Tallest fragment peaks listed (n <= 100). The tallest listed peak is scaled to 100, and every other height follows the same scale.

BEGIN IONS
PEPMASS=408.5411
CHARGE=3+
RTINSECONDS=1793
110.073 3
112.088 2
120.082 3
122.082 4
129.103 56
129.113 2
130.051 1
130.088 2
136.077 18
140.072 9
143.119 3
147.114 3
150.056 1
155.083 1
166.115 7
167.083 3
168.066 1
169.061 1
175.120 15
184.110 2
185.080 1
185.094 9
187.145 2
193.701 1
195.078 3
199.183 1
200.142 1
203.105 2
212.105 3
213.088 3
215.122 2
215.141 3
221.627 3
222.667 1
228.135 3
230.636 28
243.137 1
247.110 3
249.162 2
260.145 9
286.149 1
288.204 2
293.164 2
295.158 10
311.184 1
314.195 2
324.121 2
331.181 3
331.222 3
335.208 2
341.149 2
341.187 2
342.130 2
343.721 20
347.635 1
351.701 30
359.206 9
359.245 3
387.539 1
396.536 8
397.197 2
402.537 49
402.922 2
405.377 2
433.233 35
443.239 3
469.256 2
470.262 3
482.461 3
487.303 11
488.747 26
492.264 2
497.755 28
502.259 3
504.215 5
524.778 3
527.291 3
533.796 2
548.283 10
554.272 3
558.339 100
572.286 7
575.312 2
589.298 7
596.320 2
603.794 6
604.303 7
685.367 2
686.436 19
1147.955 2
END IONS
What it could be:
1. QTEYLEERR (very high)
PTMs: none
Chemical formula: C51H82N16O19
Explained intensity: 43%
Bond coverage: 8 of 8
Order not shown by the fragments: none
Ion assignments:
| m/z | ion |
|---|---|
| 112.088 | imm R-NH3 |
| 136.077 | imm Y |
| 166.115 | y2++ |
| 175.120 | y1 |
| 212.105 | b2-H2O |
| 213.088 | b2-NH3 |
| 215.141 | LE-CO internal |
| 230.636 | y3++ |
| 243.137 | LE internal |
| 295.158 | y4++ |
| 314.195 | y2-NH3 |
| 331.222 | y2 |
| 341.149 | b3-H2O |
| 342.130 | b3-NH3 |
| 351.701 | y5++ |
| 402.537 | p-H2O+++ |
| 433.233 | y6++ |
| 443.239 | y3-NH3 |
| 488.747 | y7-H2O++ |
| 497.755 | y7++ |
| 504.215 | b4-H2O |
| 548.283 | y8++ |
| 572.286 | y4-NH3 |
| 685.367 | y5-NH3 |

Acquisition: The sample is from Homo sapiens. Fragmentation type: HCD.